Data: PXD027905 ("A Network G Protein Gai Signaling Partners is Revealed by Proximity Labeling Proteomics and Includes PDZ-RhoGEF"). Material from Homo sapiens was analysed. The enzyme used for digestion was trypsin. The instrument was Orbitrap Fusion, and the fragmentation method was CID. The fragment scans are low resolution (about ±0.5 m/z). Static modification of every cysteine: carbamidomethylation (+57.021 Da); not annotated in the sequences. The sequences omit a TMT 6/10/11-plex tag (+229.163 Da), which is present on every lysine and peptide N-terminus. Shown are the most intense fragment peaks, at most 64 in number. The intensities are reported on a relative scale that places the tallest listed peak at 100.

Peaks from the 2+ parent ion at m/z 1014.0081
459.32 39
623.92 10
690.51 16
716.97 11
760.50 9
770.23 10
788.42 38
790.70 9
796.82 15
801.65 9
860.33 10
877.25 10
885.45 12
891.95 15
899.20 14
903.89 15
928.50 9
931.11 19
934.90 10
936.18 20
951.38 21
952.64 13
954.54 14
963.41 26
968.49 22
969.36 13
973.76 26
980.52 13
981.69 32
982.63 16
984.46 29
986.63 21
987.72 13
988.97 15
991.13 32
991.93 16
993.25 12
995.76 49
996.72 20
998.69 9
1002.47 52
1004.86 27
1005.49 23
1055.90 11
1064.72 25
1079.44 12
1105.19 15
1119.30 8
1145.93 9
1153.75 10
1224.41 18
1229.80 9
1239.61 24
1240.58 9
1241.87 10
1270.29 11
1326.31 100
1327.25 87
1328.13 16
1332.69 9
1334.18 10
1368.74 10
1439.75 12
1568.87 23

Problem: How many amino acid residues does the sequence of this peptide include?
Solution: 13 amino acid residues.

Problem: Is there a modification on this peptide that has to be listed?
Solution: No, none to report.

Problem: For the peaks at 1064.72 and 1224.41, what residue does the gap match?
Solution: The two peaks differ by 159.69; this matches cysteine (C) with carbamidomethylation, residue mass 160.03.

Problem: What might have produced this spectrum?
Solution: NDEAEYICIAENK (confident, 99%)

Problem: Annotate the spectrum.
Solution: b2 459.32 | y4 690.51 | a5 760.50 | b5 788.42 | b6 951.38 | y6 963.41 | b7 1064.72 | b8 1224.41 | y8 1239.61 | y8 13C 1240.58 | y9 1368.74 | y10 1439.75 | y11 1568.87

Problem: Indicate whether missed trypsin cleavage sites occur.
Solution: It has none.